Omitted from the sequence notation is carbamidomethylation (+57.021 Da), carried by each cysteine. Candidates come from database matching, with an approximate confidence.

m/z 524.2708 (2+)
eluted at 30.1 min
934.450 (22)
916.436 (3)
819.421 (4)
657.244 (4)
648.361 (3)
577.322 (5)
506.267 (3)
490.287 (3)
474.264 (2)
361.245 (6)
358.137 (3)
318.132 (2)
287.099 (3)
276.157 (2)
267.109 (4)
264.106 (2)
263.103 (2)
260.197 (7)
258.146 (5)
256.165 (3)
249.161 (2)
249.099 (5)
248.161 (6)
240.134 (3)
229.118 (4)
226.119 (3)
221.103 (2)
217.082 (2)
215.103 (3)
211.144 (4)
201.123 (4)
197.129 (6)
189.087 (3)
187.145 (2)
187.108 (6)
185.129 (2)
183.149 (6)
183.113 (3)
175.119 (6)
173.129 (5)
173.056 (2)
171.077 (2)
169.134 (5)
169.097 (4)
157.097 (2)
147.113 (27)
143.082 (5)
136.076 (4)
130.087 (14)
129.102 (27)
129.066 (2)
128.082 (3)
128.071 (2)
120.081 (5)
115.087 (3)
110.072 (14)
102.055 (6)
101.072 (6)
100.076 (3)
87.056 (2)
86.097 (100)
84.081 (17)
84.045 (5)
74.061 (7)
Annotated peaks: [(147.113, "y1 +K"), (260.197, "y2 +I"), (361.245, "y3 +T"), (490.287, "y4 +E"), (577.322, "y5 +S"), (648.361, "y6 +A"), (819.421, "y8 +GN"), (934.450, "y9 +N[+0.9840]"), (229.118, "b2 +IN[+0.9840]"), (129.102, "y1-H2O"), (130.087, "y1-NH3"), (916.436, "y9-H2O"), (201.123, "a2"), (258.146, "a3"), (173.056, "N[+0.9840]G internal"), (189.087, "SE-CO internal"), (217.082, "SE internal"), (287.099, "N[+0.9840]GN internal"), (318.132, "SET internal"), (358.137, "N[+0.9840]GNA internal"), (74.061, "imm(T)"), (84.045, "imm(E-H2O)"), (84.081, "imm(K-NH3)"), (86.097, "imm(L/I)"), (87.056, "imm(N)"), (102.055, "imm(E)")]
Candidate: IN[+0.9840]GNASETIK
Match probability: 0.99
Mods: deamidation on N2
Bonds covered: 8 of 9
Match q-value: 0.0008
From protein: RRM domain-containing protein (sqd-1, Q4W5P0)
Position in protein: 8-17
Organism: Caenorhabditis elegans
Stretches of unproven order: G3-N4

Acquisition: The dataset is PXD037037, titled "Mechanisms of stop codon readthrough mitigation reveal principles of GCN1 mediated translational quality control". Organisms in this study: Caenorhabditis elegans and Homo sapiens. Enzymatic digestion was performed using trypsin. Fragmentation by HCD; spectra measured on Q Exactive HF.